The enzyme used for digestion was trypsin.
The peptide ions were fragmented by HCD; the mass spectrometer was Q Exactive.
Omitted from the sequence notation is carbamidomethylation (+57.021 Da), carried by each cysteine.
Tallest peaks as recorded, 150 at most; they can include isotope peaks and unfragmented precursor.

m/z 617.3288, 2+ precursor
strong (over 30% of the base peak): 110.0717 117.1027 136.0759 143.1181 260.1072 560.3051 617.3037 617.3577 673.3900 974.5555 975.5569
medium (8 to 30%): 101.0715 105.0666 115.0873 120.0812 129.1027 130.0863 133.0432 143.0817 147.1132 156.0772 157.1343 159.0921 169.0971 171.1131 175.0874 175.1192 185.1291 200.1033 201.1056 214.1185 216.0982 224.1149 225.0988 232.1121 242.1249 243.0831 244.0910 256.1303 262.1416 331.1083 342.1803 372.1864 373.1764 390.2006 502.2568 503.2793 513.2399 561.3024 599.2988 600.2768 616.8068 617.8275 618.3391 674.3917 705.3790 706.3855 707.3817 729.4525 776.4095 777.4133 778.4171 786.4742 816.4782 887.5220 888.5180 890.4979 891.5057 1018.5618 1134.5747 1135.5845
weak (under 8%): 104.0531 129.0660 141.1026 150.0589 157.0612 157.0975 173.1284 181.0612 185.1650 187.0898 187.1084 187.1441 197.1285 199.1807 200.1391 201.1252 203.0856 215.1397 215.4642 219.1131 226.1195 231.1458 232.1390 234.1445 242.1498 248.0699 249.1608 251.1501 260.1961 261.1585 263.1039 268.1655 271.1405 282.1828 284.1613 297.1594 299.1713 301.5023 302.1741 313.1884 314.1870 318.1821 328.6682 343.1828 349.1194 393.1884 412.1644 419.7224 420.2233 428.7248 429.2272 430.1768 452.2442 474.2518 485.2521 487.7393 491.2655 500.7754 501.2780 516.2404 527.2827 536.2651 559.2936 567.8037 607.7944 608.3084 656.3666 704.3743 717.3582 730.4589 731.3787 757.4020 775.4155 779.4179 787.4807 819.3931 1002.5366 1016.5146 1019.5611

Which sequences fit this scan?
VCSTLLGLQDK, 99%

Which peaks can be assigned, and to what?
101.0715 → imm Q
129.1027 → y(1)-H2O
130.0863 → y(1)-NH3
133.0432 → imm C(cam)
147.1132 → y(1)
232.1121 → a(2)
260.1072 → b(2)
262.1416 → y(2)
284.1613 → internal-STL-H2O
299.1713 → internal-GLQ
302.1741 → internal-STL
331.1083 → internal-CST-H2O
349.1194 → internal-CST
372.1864 → y(3)-H2O
373.1764 → y(3)-NH3
390.2006 → y(3)
430.1768 → b(4)-H2O
503.2793 → y(4)
560.3051 → y(5)
656.3666 → y(6)-NH3
673.3900 → y(6)
674.3917 → y(6) isotope
731.3787 → b(7)
786.4742 → y(7)
787.4807 → y(7) isotope
887.5220 → y(8)
888.5180 → y(8) isotope
974.5555 → y(9)
975.5569 → y(9) isotope

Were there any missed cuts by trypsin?
Missed cleavages: none.